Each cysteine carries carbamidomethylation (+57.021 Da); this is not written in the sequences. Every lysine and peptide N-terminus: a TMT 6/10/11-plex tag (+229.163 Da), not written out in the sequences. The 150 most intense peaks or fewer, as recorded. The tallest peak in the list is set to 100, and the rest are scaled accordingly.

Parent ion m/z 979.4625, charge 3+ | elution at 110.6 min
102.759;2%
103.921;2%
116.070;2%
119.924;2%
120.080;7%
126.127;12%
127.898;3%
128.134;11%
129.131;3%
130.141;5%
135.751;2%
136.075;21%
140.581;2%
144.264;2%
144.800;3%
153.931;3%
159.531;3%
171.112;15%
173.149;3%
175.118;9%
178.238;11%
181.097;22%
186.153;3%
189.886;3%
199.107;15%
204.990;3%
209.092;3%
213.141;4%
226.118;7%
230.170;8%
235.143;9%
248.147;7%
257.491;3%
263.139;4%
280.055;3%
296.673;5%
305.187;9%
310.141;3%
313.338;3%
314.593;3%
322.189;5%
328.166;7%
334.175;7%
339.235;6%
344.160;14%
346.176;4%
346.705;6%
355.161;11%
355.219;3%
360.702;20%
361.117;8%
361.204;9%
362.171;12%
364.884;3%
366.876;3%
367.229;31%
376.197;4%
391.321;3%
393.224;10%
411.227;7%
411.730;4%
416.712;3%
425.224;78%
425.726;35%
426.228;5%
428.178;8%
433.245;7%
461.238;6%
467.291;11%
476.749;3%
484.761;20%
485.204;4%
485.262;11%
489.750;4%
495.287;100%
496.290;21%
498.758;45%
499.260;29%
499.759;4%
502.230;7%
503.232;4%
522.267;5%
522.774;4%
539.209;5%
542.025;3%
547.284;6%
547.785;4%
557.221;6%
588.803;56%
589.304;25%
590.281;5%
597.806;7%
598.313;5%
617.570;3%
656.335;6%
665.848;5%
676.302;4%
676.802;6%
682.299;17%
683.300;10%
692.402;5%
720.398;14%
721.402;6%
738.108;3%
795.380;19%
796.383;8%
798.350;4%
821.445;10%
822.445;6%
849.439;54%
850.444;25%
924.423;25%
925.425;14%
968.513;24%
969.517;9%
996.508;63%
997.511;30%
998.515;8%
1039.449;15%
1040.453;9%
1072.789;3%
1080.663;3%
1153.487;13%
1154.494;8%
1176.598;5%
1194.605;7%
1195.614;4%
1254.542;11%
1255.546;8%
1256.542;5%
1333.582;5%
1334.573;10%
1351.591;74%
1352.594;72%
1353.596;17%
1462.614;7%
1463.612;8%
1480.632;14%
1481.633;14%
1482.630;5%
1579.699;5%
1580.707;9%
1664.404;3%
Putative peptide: HQPQEFPTYVEPTNDEICEAFR, almost certain, 99%
Molecular formula: C127[13C]4H191N32[15N]O42S; Calculated mass: 2935.3650 Da; Share of listed intensity explained: 88%; Cleavages seen: 21 of 21; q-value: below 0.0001
Peak annotations: y1 (175.118), y2 (322.189), y3 (393.224), y4 (522.267), y5 (682.299), y6 (795.380), y7 (924.423), y8 (1039.449), y9 (1153.487), y10 (1254.542), y11 (1351.591), y11(2+) (676.302), y12 (1480.632), y13 (1579.699), b1 (367.229), b2 (495.287), b2(2+) (248.147), b3(2+) (296.673), b4 (720.398), b4(2+) (360.702), b5 (849.439), b5(2+) (425.224), b6 (996.508), b6(2+) (498.758), b7(2+) (547.284), b8 (1194.605), b8(2+) (597.806), y3-17 (376.197), y11-18 (1333.582), y11-17 (1334.573), y12-18 (1462.614), y12-17 (1463.612), b5-17(2+) (416.712), b6-18(2+) (489.750), b8-18 (1176.598), b8-18(2+) (588.803), a1 (339.235), a2 (467.291), a4 (692.402), a5 (821.445), a6 (968.513), internal PT-28 (171.112), internal PT-18 (181.097), internal PT (199.107), internal QP (226.118), internal YV-28 (235.143), internal YV (263.139), internal FPT-18 (328.166), internal PTY-18 (344.160), internal FPT (346.176), internal PQE (355.161), internal CEA (361.117), internal PTY (362.171), internal PTND (428.178), internal PTYV (461.238), internal PQEF (502.230), internal PTNDE (557.221), internal PTYVE (590.281), F immonium (120.080), Y immonium (136.075), tag ion (230.170), reporter ion (126.127), reporter ion (128.134), reporter ion (129.131), reporter ion (130.141), b4(2+) M+1 (361.204), b5(2+) M+1 (425.726), b5(2+) M+2 (426.228), b2 M+1 (496.290), b6(2+) M+1 (499.260), b6(2+) M+2 (499.759), internal PQEF M+1 (503.232), b7(2+) M+1 (547.785), b8-18(2+) M+1 (589.304), b8(2+) M+1 (598.313), y11(2+) M+1 (676.802), y5 M+1 (683.300), b4 M+1 (721.402), y6 M+1 (796.383), a5 M+1 (822.445), b5 M+1 (850.444), y7 M+1 (925.425), a6 M+1 (969.517), b6 M+1 (997.511), b6 M+2 (998.515), y8 M+1 (1040.453), y9 M+1 (1154.494), b8 M+1 (1195.614), y10 M+1 (1255.546), y10 M+2 (1256.542), y11 M+1 (1352.594), y11 M+2 (1353.596), y12 M+1 (1481.633), y12 M+2 (1482.630), y13 M+1 (1580.707)

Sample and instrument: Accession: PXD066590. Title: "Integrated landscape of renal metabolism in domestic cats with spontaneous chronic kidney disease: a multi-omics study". Organism(s): Felis catus. The sample: material: kidney medulla. The protease here was trypsin. Spectra from Orbitrap Fusion Lumos.